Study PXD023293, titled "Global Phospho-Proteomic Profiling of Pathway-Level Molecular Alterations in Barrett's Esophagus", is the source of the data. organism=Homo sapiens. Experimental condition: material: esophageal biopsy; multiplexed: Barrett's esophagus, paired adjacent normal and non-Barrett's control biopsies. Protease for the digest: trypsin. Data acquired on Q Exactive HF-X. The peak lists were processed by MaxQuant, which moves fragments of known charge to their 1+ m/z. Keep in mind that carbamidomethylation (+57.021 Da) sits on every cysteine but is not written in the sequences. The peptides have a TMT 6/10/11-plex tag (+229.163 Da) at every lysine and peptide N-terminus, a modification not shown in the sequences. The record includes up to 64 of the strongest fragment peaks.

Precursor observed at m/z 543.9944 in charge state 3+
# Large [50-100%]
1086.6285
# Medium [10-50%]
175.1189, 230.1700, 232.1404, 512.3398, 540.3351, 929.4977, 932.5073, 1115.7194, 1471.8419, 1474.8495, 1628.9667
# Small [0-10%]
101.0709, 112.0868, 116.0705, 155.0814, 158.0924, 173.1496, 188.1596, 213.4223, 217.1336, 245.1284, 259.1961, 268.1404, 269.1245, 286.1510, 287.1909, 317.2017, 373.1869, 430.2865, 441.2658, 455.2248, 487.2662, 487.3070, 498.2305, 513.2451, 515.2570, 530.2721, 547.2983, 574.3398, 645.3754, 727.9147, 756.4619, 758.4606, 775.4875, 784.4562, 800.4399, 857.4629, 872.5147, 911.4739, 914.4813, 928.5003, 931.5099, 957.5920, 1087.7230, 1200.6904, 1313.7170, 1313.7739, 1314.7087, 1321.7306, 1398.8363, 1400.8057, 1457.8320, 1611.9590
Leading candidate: SLGSALKPGEGR - 99%
Calculated mass: 1628.9615 Da
Explained intensity: 22%
Organism: Homo sapiens
Residues the ladder does not order: P8-E10
Fragment assignments:
y1: 175.1189
y2: 232.1404
y5: 515.2570
y6: 872.5147
y10: 1200.6904
y11: 1313.7739
b1: 317.2017
b2: 430.2865
b3: 487.3070
b4: 574.3398
b5: 645.3754
b6: 758.4606
b7: 1115.7194
b10: 1398.8363
y1-NH3: 158.0924
y5-NH3: 498.2305
a7: 1087.7230
Imm-R-NH3: 112.0868
intact tag: 230.1700